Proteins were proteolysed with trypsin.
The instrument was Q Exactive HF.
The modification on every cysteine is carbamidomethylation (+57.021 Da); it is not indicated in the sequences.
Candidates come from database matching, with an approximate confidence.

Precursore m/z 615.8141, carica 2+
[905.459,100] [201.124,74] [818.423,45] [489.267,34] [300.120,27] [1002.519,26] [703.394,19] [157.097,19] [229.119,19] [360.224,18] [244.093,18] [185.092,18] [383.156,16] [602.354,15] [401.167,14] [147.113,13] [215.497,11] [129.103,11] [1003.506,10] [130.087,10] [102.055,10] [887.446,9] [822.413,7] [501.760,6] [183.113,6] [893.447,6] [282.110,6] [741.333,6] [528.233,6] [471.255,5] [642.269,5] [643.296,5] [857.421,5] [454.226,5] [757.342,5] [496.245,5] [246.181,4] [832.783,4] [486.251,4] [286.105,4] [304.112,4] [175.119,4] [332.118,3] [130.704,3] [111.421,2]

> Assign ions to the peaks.
102.055,imm. E
129.103,y1-18
130.087,y1-17
147.113,y1
157.097,int PS-28
185.092,int PS
201.124,a2
229.119,b2
244.093,int EN
246.181,y2
282.110,int PSD-18
286.105,int SDT-18
300.120,int PSD
304.112,int SDT
360.224,y3
401.167,int PSDT
471.255,y4-18
489.267,y4
501.760,y9^2
528.233,b5
602.354,y5
643.296,int PSDTIE
703.394,y6
818.423,y7
887.446,y8-18
905.459,y8
1002.519,y9

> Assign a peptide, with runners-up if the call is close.
VEPSDTIENVK 99%